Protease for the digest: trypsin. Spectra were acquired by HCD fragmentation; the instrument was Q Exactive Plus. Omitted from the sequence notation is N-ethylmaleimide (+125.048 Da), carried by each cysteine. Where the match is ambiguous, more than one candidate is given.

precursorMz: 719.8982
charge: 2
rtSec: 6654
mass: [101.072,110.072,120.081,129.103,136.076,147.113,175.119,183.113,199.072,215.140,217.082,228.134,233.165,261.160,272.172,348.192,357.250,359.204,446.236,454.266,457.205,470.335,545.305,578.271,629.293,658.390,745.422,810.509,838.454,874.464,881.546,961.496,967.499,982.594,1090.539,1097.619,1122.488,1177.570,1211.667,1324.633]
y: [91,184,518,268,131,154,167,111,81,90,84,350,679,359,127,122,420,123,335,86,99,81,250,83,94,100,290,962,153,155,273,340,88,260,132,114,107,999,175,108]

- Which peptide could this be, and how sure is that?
  LNNDTAPATALPLK
Est. probability: 99%

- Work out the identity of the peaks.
  810.509 y8, 357.250 y3, 228.134 b2, 881.546 y9, 129.103 y1-H2O, 982.594 y10, 1211.667 y12, 147.113 y1, 1097.619 y11, 457.205 b4, 629.293 b6, 454.266 int. PATAL, 470.335 y4

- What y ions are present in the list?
  y1, y3, y4, y8, y9, y10, y11 and y12.

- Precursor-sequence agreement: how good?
  The calculated m/z is 719.8986, so the error is -0.6 ppm.

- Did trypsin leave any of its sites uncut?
  Zero.